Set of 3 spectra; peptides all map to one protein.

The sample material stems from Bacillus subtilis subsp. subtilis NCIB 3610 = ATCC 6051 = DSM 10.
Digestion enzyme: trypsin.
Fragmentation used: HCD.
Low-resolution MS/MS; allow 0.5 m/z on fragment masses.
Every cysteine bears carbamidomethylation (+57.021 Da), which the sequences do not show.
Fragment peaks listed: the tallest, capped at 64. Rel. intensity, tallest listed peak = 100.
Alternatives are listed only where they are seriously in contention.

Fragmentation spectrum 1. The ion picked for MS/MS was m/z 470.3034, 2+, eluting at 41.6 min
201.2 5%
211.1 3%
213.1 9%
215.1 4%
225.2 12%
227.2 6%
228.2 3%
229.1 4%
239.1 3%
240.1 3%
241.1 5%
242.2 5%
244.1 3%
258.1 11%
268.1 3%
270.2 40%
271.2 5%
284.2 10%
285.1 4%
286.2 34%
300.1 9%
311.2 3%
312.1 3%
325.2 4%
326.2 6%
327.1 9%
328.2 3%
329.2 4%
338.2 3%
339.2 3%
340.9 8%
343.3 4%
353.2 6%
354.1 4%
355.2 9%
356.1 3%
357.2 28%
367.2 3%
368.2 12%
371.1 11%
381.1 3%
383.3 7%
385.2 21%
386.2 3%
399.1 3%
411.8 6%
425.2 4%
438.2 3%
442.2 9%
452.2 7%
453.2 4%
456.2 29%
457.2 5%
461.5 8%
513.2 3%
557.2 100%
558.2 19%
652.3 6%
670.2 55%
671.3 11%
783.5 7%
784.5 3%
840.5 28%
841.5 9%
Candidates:
1. VGLLTAPLR 0.99
Labelled peaks: 557.2 y5 | 670.2 y6 | 270.2 b3 | 456.2 y4 | 840.5 y8 | 385.2 y3 | 558.2 y5 iso1 | 368.2 y3-17 | 671.3 y6 iso1 | 355.2 a4 | 841.5 y8 iso1 | 461.5 prec-18^2 | 383.3 b4 | 783.5 y7 | 242.2 a3 | 457.2 y4 iso1 | 386.2 y3 iso1 | 784.5 y7 iso1 | 367.2 y3-18

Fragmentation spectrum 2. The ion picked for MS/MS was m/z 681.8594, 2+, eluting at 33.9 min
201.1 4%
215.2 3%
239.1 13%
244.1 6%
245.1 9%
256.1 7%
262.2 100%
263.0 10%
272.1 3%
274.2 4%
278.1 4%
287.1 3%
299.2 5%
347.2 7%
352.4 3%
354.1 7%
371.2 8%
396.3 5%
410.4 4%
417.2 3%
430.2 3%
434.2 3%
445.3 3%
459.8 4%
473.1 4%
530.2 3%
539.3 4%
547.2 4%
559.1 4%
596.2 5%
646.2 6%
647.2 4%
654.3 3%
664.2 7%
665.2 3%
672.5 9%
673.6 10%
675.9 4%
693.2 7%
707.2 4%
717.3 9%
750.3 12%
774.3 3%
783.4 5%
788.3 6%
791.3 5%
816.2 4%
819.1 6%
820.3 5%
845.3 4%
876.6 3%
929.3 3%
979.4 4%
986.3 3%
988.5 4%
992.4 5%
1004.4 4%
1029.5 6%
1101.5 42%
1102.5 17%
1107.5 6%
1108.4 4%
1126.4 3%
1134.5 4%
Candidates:
1. VRDFAQVLGDSR 0.99
Labelled peaks: 262.2 y2 | 1101.5 b10 | 1102.5 b10 iso1 | 239.1 b2-17 | 673.6 prec-17^2 | 672.5 prec-18^2 | 245.1 y2-17 | 717.3 b6 | 371.2 b3 | 256.1 b2 | 354.1 b3-17 | 788.3 a7 | 646.2 y6 | 1107.5 y10 | 244.1 y2-18 | 992.4 y9 | 547.2 y5 | 1108.4 y10 iso1 | 530.2 y5-17 | 774.3 y7 | 434.2 y4

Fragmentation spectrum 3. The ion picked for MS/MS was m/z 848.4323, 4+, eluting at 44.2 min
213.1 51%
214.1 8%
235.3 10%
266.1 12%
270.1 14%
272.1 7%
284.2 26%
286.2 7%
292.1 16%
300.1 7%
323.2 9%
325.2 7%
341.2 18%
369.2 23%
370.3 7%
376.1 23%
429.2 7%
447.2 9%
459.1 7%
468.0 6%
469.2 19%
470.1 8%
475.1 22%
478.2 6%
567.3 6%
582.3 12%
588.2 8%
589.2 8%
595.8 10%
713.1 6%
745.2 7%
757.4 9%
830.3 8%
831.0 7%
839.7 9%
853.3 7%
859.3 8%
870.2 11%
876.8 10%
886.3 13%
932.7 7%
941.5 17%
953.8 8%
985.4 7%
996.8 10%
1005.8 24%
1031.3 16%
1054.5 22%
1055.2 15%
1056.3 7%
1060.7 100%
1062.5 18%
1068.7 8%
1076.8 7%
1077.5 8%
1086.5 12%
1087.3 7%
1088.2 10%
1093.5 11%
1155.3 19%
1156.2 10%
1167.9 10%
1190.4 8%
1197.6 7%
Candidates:
1. LVSSEADNHESVIEQSLRPQNLAQYIGQHK 0.99
Labelled peaks: 213.1 b2 | 284.2 y2 | 1005.8 y17^2 | 369.2 b4-18 | 1054.5 a10 or y28-18^3 | 469.2 y4 | 1155.3 y20^2 | 1062.5 y18^2 | 941.5 y16^2 | 1031.3 y27^3 | 266.1 y2-18 | 582.3 y5 | 1093.5 y29^3 | 235.3 y4^2 | 876.8 y15^2 | 1167.9 b21^2 | 470.1 y4 iso1 | 300.1 b3 | 370.3 b4-18 iso1 | 272.1 a3

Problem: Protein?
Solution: Holliday junction branch migration complex subunit RuvB (ruvB, O32055).

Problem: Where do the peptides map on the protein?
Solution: LVSSEADNHESVIEQSLRPQNLAQYIGQHK (5-34), VGLLTAPLR (162-170), VRDFAQVLGDSR (228-239).

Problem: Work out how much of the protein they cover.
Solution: 51 out of 334 residues (15%).